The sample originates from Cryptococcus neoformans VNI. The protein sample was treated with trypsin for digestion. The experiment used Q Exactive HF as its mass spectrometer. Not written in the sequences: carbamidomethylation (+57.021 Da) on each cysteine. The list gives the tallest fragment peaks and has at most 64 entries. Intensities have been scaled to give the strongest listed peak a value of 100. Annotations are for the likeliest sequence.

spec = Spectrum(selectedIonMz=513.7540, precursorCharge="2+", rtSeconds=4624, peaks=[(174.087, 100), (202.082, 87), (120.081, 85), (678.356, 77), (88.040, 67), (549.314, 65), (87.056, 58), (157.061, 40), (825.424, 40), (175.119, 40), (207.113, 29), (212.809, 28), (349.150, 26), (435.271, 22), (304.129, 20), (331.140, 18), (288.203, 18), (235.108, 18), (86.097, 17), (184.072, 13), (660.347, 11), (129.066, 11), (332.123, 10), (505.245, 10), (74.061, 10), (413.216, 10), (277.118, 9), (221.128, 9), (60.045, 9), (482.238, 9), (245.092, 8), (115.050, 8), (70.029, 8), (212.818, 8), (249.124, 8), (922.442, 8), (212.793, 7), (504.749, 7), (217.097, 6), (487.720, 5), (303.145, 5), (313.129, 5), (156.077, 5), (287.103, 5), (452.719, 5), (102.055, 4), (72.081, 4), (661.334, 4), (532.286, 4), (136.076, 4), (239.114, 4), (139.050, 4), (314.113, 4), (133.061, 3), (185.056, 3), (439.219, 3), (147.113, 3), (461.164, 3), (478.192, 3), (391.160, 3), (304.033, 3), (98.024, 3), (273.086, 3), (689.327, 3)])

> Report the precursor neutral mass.
Computed: 1025.493 Da. Method: (m/z − 1.00728) × 2.

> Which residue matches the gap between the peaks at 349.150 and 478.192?
The residue mass of glutamate (E) is 129.043, which matches the gap of 129.042.

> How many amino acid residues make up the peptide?
Residue count: 8.

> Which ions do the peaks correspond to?
imm(S) (60.045); imm(L/I) (86.097); a1 (87.056); imm(E) (102.055); imm(F) (120.081); a2 (174.087); y1 (175.119); b2-18 (184.072); b2-17 (185.056); b2 (202.082); internal SF-28 (207.113); internal SF-18 (217.097); internal SF (235.108); internal FE-28 (249.124); internal FE (277.118); y2 (288.203); b3-18 (331.140); b3-17 (332.123); b3 (349.150); internal FEN (391.160); y6^2 (413.216); y3 (435.271); b4-17 (461.164); b4 (478.192); parent-18^2 (504.749); y4-17 (532.286); y4 (549.314); y5-18 (660.347); y5-17 (661.334); y5 (678.356); y6 (825.424)

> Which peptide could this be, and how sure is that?
NSFENFLR
Match probability: 0.99

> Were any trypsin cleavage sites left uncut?
No missed sites.

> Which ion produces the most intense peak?
You are looking at a2 at m/z 174.087, which corresponds to the first 2 residues (NS), charge 1+, minus CO.

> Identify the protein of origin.
Large subunit ribosomal protein L22e (CNAG_06811, J9VK98), residues 92 to 99.